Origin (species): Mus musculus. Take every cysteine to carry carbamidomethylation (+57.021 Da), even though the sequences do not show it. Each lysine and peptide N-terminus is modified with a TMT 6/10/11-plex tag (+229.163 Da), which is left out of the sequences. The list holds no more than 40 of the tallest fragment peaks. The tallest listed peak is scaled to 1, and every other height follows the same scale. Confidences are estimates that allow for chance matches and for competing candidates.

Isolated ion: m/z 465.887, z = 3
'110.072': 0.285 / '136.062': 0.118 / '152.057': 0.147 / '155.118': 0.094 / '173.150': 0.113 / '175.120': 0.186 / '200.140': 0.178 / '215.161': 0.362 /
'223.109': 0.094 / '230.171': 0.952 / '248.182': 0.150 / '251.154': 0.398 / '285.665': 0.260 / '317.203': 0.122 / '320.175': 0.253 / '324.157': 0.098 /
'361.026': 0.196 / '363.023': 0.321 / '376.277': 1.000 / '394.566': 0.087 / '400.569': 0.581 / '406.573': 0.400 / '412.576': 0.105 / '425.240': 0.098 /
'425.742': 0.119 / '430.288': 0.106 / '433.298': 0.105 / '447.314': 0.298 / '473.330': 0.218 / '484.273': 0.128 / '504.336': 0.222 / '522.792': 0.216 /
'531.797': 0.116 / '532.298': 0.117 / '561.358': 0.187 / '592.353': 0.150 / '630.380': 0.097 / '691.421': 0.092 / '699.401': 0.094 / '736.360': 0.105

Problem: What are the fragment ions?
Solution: 230.17 -> intact tag; 251.15 -> b2++; 285.67 -> b3-H3PO4++; 376.28 -> y1+; 430.29 -> y2-NH3+; 447.31 -> y2+; 484.27 -> b2-NH3+; 504.34 -> y3+; 561.36 -> y4+; 630.38 -> y5-H3PO4+

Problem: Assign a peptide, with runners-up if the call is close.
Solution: RDS[Phospho]S[Phospho]GGAK
Confidence: secure, 99%

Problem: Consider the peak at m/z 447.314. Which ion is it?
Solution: That's y2+ at m/z 447.314, in other words the last 2 residues (AK), charge 1+.

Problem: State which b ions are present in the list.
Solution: b2.

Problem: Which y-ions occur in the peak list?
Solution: y1, y2, y3 and y4.